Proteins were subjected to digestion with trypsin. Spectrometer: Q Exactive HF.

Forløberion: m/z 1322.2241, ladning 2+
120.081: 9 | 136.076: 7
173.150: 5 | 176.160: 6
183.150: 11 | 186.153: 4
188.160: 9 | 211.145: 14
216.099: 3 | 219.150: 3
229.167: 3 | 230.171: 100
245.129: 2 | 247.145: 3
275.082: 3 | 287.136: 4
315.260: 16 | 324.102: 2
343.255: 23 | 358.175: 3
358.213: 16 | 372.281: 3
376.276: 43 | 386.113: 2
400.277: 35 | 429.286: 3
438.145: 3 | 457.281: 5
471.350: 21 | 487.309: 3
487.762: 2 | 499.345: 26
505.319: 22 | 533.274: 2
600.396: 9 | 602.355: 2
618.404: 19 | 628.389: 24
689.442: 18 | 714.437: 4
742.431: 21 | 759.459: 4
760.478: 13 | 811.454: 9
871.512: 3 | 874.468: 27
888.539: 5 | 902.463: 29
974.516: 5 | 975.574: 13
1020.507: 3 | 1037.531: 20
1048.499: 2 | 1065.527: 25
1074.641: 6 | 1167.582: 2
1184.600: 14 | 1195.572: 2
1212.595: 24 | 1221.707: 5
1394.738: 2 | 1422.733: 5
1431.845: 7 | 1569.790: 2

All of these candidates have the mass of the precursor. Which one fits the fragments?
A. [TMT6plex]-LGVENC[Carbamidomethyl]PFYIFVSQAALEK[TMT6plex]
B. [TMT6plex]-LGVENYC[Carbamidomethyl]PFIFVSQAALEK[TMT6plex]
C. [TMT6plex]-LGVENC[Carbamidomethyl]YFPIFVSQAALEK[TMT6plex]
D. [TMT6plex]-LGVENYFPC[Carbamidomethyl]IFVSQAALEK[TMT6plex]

C = [TMT6plex]-LGVENC[Carbamidomethyl]YFPIFVSQAALEK[TMT6plex]. Per candidate, the matched b and y ions number 17 for A, 17 for B, 20 for C and 16 for D.

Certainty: very strong
Explained peaks: y1 at 376.276; y2 at 505.319; y3 at 618.404; y4 at 689.442; y5 at 760.478; y6 at 888.539; y7 at 975.574; y8 at 1074.641; y9 at 1221.707; y11 at 1431.845; b1 at 343.255; b2 at 400.277; b3 at 499.345; b4 at 628.389; b5 at 742.431; b6 at 902.463; b7 at 1065.527; b8 at 1212.595; b10 at 1422.733; b11 at 1569.790; y2-H2O at 487.309; y3-H2O at 600.396; y6-NH3 at 871.512; y9-H2O++ at 602.355; b7-NH3 at 1048.499; b8-NH3 at 1195.572; a1 at 315.260; a2 at 372.281; a3 at 471.350; a5 at 714.437; a6 at 874.468; a7 at 1037.531; a8 at 1184.600; a10 at 1394.738; internal-PI-CO at 183.150; internal-PI at 211.145; internal-SQ at 216.099; internal-FV-CO at 219.150; internal-FP at 245.129; internal-FV at 247.145; internal-NC[Carbamidomethyl] at 275.082; internal-SQA at 287.136; internal-C[Carbamidomethyl]Y at 324.102; internal-SQAA at 358.175; internal-FPI at 358.213; internal-NC[Carbamidomethyl]Y at 438.145; internal-PIFV at 457.281; imm. F at 120.081; imm. Y at 136.076; intact tag at 230.171